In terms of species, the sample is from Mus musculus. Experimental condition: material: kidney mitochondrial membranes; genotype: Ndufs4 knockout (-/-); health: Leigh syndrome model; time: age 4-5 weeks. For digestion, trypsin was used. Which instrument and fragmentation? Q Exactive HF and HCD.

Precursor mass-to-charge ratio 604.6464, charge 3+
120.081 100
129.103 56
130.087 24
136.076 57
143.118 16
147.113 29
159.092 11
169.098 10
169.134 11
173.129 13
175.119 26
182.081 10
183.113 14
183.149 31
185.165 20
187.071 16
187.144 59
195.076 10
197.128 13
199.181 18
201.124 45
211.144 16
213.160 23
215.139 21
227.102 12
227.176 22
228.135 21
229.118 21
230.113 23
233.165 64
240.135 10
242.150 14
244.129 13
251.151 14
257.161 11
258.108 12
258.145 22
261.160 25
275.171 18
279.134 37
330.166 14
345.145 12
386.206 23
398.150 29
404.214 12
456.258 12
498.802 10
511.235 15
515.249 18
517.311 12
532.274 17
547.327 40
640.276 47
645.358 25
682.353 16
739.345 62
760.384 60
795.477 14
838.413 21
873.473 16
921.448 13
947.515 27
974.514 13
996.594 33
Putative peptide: MEHLEVVTLDIQEQK, probability 0.99
Modified residues: none; Elemental formula: C78H130N20O27S; Theoretical neutral mass: 1810.9135 Da; Precursor mass error: +2.1 ppm; Share of listed intensity explained: 35%; Bonds covered: 12 of 14; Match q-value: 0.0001; Protein match: Low-density lipoprotein receptor-related protein 2 (Lrp2, A2ARV4); Taxon: Mus musculus; Peptide ends: one end was not made by the enzyme; Order not fixed by the main ion series: M1-H3
Marked peaks:
- 147.113: y1
- 275.171: y2
- 404.214: y3
- 532.274: y4
- 645.358: y5
- 760.384: y6
- 873.473: y7
- 974.514: y8
- 398.150: b3
- 511.235: b4
- 640.276: b5
- 739.345: b6
- 838.413: b7
- 129.103: y1-H2O
- 130.087: y1-NH3
- 257.161: y2-H2O
- 258.145: y2-NH3
- 386.206: y3-H2O
- 515.249: y4-NH3
- 921.448: b8-H2O
- 330.166: int TLD